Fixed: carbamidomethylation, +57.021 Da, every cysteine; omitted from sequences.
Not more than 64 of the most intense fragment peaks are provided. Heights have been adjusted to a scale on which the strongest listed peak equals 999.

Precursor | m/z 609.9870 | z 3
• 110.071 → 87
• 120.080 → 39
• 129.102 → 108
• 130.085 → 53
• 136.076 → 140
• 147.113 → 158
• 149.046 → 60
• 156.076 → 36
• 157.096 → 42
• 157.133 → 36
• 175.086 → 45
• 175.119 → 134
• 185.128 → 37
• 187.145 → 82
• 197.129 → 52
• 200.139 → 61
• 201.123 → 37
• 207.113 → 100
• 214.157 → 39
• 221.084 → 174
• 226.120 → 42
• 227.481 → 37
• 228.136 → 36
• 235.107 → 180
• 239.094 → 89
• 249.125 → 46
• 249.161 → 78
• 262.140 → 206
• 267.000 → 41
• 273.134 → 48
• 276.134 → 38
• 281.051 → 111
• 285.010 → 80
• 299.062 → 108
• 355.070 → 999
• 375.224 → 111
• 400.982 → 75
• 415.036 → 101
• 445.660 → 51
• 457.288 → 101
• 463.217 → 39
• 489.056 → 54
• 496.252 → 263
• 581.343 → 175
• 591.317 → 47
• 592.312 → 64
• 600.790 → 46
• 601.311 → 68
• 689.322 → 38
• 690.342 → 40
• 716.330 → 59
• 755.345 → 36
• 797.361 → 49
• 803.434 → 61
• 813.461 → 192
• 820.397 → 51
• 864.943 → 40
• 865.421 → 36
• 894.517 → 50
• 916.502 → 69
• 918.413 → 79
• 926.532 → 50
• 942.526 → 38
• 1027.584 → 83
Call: VGGEETEVTIGGLEPGRK, probability 90%
Mods: none
Elemental formula: C77H130N22O29
Theoretical neutral mass: 1826.9374 Da
Precursor mass error: +1.0 ppm
Explained intensity: 14%
Backbone bonds with an ion: 7 of 17
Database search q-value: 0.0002
Order not fixed by the main ion series: G3-V8, G11-E14, P15-R17
Fragment assignments: a2 (129.102), y1-NH3 (130.085), y1 (147.113), b2 (157.096), y4 (457.288), y8 (813.461), y17++ (864.943), y9 (926.532), y10 (1027.584)

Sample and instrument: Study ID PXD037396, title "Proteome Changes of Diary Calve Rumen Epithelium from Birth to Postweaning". The sample derives from Bos taurus. Experimental condition: strain: Holstein; material: rumen epithelium. Peptides were generated by digestion with trypsin. Note that the data were acquired on Q Exactive HF with HCD fragmentation.